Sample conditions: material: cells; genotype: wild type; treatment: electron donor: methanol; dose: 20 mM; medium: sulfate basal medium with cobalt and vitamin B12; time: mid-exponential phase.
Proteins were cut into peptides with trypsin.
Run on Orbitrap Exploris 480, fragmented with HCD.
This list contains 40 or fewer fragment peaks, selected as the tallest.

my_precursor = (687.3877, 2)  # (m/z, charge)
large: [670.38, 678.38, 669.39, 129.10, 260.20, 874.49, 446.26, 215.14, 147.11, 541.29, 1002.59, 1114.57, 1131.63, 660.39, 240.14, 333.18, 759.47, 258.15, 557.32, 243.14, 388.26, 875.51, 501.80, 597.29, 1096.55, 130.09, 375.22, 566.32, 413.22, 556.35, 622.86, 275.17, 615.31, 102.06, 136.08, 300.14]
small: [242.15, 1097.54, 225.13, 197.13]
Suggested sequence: ELEKDVTLADLK (confidence 0.99)
Chemical formula: C60H104N14O22
Theoretical neutral mass: 1372.7450 Da
Cleavages seen: 10 of 11
Precursor neutral mass: 1372.761 Da
Order not shown by the fragments: T7-L8
Identified fragments:
* 678.38 = p-H2O++
* 129.10 = y1-H2O
* 260.20 = y2
* 874.49 = y8
* 446.26 = y4
* 215.14 = a2
* 147.11 = y1
* 1002.59 = y9
* 1114.57 = b10
* 1131.63 = y10
* 660.39 = y6
* 240.14 = int(EK-H2O)
* 759.47 = y7
* 258.15 = int(EK)
* 557.32 = y10-H2O++
* 243.14 = b2
* 501.80 = y9++
* 597.29 = b5-H2O
* 1096.55 = b10-H2O
* 130.09 = y1-NH3
* 375.22 = y3
* 566.32 = y10++
* 622.86 = y11++
* 615.31 = b5
* 102.06 = a1
* 1097.54 = b10-NH3
* 225.13 = b2-H2O